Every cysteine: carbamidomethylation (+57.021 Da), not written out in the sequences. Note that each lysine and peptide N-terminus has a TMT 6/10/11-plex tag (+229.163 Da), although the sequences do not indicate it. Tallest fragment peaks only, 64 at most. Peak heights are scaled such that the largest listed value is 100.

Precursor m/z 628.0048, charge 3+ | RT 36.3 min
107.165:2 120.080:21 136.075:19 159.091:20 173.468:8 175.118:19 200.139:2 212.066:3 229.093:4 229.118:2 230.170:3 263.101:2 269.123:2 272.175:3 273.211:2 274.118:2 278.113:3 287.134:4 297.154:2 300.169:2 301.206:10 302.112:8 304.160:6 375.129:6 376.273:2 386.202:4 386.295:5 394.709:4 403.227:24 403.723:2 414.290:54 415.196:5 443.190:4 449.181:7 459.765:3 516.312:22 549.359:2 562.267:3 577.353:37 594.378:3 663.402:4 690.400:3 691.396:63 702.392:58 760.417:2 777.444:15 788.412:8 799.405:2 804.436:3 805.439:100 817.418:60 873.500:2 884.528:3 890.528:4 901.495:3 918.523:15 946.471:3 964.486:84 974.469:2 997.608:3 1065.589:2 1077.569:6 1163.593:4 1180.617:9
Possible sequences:
- AIYNNLFDWIVER: 0.99
Monoisotopic mass: 1880.9988 Da
Protein: Myosin-1 (CTHT_0058670, G0SCX1)
Residues: 380-392
Species: Chaetomium thermophilum
Stretches of unproven order: none
Matched peaks:
| m/z | ion |
|---|---|
| 805.439 | b5 |
| 964.486 | y7 |
| 691.396 | b4 |
| 817.418 | y6 |
| 702.392 | y5 |
| 414.290 | b2 |
| 577.353 | b3 |
| 403.227 | y3 |
| 516.312 | y4 |
| 120.080 | F immonium |
| 159.091 | W immonium |
| 136.075 | Y immonium |
| 175.118 | y1 |
| 777.444 | a5 |
| 918.523 | b6 |
| 301.206 | b1 |
| 1180.617 | b8 |
| 302.112 | int DW |
| 788.412 | b5-NH3 |
| 449.181 | int FDW |
| 304.160 | y2 |
| 1077.569 | y8 |
| 386.295 | a2 |
| 415.196 | int DWI |
| 386.202 | y3-NH3 |
| 229.093 | int NN |
| 1163.593 | b8-NH3 |
| 890.528 | a6 |
| 287.134 | y2-NH3 |
| 663.402 | a4 |
| 901.495 | b6-NH3 |
| 272.175 | int WI-CO |
| 278.113 | int YN |
| 946.471 | y7-H2O |
| 562.267 | int LFDW |
| 230.170 | cleaved tag |
| 549.359 | a3 |
| 263.101 | int FD |
| 799.405 | y6-H2O |
| 229.118 | int VE |
| 274.118 | int DW-CO |
| 300.169 | int WI |
| 273.211 | a1 |
| 1065.589 | b7 |

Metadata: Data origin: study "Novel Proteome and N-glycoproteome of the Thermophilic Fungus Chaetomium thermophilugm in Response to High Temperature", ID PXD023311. The sample was prepared from Thermochaetoides thermophila. Recorded for this sample: strain: CGMCC 3.17990; material: mycelium; medium: CCM medium; time: 3 days growth; temperature: 30, 50 and 55 °C mixed in one TMT set; fraction: 18. Digest: trypsin. Which instrument and fragmentation? Q Exactive Plus and HCD.